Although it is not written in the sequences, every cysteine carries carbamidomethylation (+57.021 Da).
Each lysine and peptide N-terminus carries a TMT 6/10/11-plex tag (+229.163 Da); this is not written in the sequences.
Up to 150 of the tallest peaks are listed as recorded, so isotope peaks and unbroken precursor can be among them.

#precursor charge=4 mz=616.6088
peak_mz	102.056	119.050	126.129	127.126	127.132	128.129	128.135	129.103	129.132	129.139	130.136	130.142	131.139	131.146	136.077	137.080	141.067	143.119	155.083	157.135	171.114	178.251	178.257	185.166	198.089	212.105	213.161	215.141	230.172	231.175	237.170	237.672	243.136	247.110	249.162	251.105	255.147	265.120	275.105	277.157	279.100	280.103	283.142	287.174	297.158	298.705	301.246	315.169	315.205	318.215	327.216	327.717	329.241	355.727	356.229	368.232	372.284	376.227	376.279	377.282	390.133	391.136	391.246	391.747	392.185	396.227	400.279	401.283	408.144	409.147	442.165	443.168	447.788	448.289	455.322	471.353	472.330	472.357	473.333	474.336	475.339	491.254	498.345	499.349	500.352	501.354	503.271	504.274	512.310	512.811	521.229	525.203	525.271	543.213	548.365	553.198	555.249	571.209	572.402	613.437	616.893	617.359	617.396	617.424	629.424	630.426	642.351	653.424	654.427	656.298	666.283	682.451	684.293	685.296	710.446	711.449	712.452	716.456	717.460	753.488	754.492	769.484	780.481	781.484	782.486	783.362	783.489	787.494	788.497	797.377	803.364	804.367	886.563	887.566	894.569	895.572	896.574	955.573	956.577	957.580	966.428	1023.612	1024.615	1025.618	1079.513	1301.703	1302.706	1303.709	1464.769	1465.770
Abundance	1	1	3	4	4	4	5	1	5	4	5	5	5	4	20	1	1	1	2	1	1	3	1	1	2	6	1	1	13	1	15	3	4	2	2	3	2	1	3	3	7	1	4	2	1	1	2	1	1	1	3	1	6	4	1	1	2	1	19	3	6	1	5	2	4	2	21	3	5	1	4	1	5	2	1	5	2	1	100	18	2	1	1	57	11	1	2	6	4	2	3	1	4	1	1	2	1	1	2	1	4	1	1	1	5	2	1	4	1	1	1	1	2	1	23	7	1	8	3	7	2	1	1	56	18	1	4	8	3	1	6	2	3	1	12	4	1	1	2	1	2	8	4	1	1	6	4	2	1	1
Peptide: VAVPGGAIEYDYLVASGVPK
Match probability: 99%
Modified residues: only the fixed ones
Formula: C109[13C]8H185N23[15N]2O32
Theoretical neutral mass: 2462.3827 Da
Backbone bonds with an ion: 17 of 19
Stretches of unproven order: P4-G5, Y10-D11
Interpreted peaks: 102.056 -> Imm-E, 126.129 -> reporter, 127.126 -> reporter, 127.132 -> reporter, 128.129 -> reporter, 128.135 -> reporter, 129.132 -> reporter, 129.139 -> reporter, 130.136 -> reporter, 130.142 -> reporter, 131.139 -> reporter, 131.146 -> reporter, 136.077 -> Imm-Y, 137.080 -> Imm-Y 13C, 143.119 -> internal AV-CO, 155.083 -> internal PG, 171.114 -> internal AV, 185.166 -> internal LV-CO, 212.105 -> internal PGG, 213.161 -> internal LV, 215.141 -> internal IE-CO, 230.172 -> tag ion, 231.175 -> tag ion 13C, 237.170 -> y2++, 237.672 -> y2++ 13C, 243.136 -> internal IE, 249.162 -> internal YL-CO, 251.105 -> internal YD-CO, 277.157 -> internal YL, 279.100 -> internal YD, 280.103 -> internal YD 13C, 283.142 -> internal PGGA, 301.246 -> a1, 315.169 -> internal VASG, 329.241 -> b1, 372.284 -> a2, 376.227 -> internal YLV, 376.279 -> y1, 377.282 -> y1 13C, 390.133 -> internal EYD-H2O, 391.136 -> internal EYD-H2O 13C, 392.185 -> internal DYL, 396.227 -> internal PGGAI, 400.279 -> b2, 401.283 -> b2 13C, 408.144 -> internal EYD, 409.147 -> internal EYD 13C, 442.165 -> internal YDY, 443.168 -> internal YDY 13C, 455.322 -> y2-H2O, 471.353 -> a3, 472.357 -> a3 13C, 473.333 -> y2, 474.336 -> y2 13C, 475.339 -> y2 13C2, 491.254 -> internal DYLV, 499.349 -> b3, 500.352 -> b3 13C, 501.354 -> b3 13C2, 521.229 -> internal IEYD, 525.271 -> internal PGGAIE, 555.249 -> internal YDYL, 571.209 -> internal EYDY, 572.402 -> y3, 629.424 -> y4, 630.426 -> y4 13C, 653.424 -> b5, 654.427 -> b5 13C, 682.451 -> a6, 710.446 -> b6, 711.449 -> b6 13C, 712.452 -> b6 13C2, 716.456 -> y5, 717.460 -> y5 13C, 753.488 -> a7, 754.492 -> a7 13C, 769.484 -> y6-H2O, 781.484 -> b7, 782.486 -> b7 13C, 783.489 -> b7 13C2, 787.494 -> y6, 788.497 -> y6 13C, 886.563 -> y7, 887.566 -> y7 13C, 894.569 -> b8, 895.572 -> b8 13C, 896.574 -> b8 13C2, 1023.612 -> b9, 1024.615 -> b9 13C, 1025.618 -> b9 13C2, 1301.703 -> b11, 1302.706 -> b11 13C, 1303.709 -> b11 13C2, 1464.769 -> b12, 1465.770 -> b12 13C

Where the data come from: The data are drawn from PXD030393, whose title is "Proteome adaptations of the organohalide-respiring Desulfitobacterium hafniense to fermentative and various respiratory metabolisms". The sample was taken from Desulfitobacterium hafniense DCB-2. Recorded for this sample: strain: DCB-2; material: cells; extract: OFF-Gel peptide fraction; fraction: 02. Protease used: trypsin. Data were collected with HCD fragmentation on Orbitrap Fusion Lumos.